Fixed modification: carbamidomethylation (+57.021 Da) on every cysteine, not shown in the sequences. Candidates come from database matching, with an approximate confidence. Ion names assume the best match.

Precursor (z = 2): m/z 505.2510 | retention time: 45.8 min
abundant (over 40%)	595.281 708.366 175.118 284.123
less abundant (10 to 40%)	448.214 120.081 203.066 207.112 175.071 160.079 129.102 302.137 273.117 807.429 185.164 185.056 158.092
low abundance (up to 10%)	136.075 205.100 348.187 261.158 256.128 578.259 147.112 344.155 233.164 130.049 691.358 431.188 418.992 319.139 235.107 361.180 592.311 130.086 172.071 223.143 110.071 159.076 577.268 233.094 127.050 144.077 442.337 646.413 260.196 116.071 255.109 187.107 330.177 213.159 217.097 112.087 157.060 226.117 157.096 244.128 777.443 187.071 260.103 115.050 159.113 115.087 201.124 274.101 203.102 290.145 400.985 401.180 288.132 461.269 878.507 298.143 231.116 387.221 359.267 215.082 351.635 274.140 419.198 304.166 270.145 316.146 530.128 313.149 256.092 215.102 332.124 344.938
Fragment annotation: y1 (175.118) | y2 (290.145) | y3 (361.180) | y4 (448.214) | y5 (595.281) | y5(2+) (298.143) | y6 (708.366) | y7 (807.429) | b2 (203.066) | b3 (302.137) | y1-NH3 (158.092) | y2-NH3 (273.117) | y3-NH3 (344.155) | y4-NH3 (431.188) | y5-H2O (577.268) | y5-NH3 (578.259) | b2-H2O (185.056) | b3-H2O (284.123) | a2 (175.071) | a3 (274.140) | int SA (159.076) | int SV-CO (159.113) | int VI-CO (185.164) | int AD (187.071) | int SV (187.107) | int FS-CO (207.112) | int VI (213.159) | int FS-H2O (217.097) | int IF-CO (233.164) | int FS (235.107) | int SAD-H2O (256.092) | int IF (261.158) | int SAD (274.101) | int IFS (348.187) | immonium R-NH3 (112.087) | immonium F (120.081)
Leading candidate: DSVIFSADR
Estimated probability: 0.99
Modifications: none; Formula: C43H68N12O16; Theoretical neutral mass: 1008.4876 Da; Cleavages seen: 7 of 8; Precursor neutral mass: 1008.487 Da

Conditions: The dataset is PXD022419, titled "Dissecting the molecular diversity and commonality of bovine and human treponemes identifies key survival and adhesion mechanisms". Cleaved with trypsin. Instrument = Q Exactive.